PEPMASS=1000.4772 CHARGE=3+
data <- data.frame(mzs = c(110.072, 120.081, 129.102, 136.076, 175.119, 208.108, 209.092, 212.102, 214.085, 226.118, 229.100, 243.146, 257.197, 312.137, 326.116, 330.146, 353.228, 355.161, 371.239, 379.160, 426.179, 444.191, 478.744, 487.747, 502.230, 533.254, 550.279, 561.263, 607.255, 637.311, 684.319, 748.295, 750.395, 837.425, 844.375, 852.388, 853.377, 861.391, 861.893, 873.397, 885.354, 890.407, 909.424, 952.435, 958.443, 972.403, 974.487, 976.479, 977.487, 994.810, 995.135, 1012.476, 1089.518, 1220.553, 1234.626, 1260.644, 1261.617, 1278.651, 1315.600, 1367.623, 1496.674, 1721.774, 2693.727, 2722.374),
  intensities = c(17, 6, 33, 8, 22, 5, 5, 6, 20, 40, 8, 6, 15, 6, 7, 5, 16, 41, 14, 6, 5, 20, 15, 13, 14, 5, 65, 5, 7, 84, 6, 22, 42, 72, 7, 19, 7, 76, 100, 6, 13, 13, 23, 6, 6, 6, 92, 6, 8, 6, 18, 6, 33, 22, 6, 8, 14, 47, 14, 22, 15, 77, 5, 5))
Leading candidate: KKNPMTNYTTVPQEFMDHSISPFMR
Probability: 99%
Calculated mass: 2998.4140 Da; Mass error: -1.4 ppm; Matched intensity: 87%; Backbone bonds with an ion: 14 of 24; Protein: Sulfotransferase 1A1 (SULT1A1, P50225); Position in protein: 233-257; Taxon: Homo sapiens; Neutral mass: 2998.410 Da
Annotation: 861.89: y14 2+ M+1, 974.49: y8, 637.31: y5, 1721.77: y14, 861.39: y14 2+, 837.43: y7, 550.28: y4, 1278.65: b11, 750.40: y6, 355.16: internal PQE, 226.12: internal PQ, 129.10: b2 2+, 1089.52: y9, 1220.55: y10, 175.12: y1, 1367.62: y11, 748.30: internal PQEFMD, 444.19: internal NPMT, 852.39: y14-H2O 2+, 995.14: prec-NH3 3+ M+1, 110.07: Imm-H, 353.23: b3-H2O, 1496.67: y12, 478.74: y8-H2O 2+, 257.20: b2, 502.23: internal PQEF, 371.24: b3, 1261.62: b11-NH3, 487.75: y8 2+, 136.08: Imm-Y, 229.10: internal PM, 977.49: b8, 1260.64: b11-H2O, 607.26: internal PMTNY, 243.15: internal KN, 379.16: internal TNY, 684.32: y11 2+, 212.10: internal NP, 120.08: Imm-F, 312.14: internal PMT-H2O, 994.81: prec-NH3 3+, 533.25: y4-NH3, 330.15: internal PMT

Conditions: The sample was taken from Homo sapiens. The experiment used HCD for fragmentation.